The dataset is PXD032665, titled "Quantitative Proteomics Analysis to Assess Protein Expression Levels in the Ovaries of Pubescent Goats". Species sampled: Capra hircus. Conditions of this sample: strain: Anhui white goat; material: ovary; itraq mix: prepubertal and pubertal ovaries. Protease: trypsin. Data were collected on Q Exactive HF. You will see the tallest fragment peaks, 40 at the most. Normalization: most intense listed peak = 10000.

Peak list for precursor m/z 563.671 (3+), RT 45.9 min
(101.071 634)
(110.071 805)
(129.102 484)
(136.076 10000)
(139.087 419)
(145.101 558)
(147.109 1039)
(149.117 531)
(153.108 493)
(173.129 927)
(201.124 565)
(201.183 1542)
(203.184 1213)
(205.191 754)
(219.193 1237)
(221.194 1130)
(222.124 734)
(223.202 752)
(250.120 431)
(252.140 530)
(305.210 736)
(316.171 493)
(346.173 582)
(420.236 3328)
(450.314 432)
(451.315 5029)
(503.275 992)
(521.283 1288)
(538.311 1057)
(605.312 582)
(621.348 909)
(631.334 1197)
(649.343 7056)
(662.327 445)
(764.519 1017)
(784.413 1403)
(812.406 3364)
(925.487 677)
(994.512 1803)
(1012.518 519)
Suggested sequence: (itraq8)-DTQYLSLIK(itraq8) 99%
Matched intensity: 72%; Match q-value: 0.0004; Stretches of unproven order: none
Interpreted peaks: 101.07 is imm Q, 136.08 is imm Y, 173.13 is internal LS-CO, 201.12 is internal LS, 305.21 is whole tag, 420.24 is b1, 451.32 is y1, 503.28 is b2-H2O, 521.28 is b2, 621.35 is a3, 631.33 is b3-H2O, 649.34 is b3, 764.52 is y4, 784.41 is a4, 812.41 is b4, 925.49 is b5, 994.51 is b6-H2O, 1012.52 is b6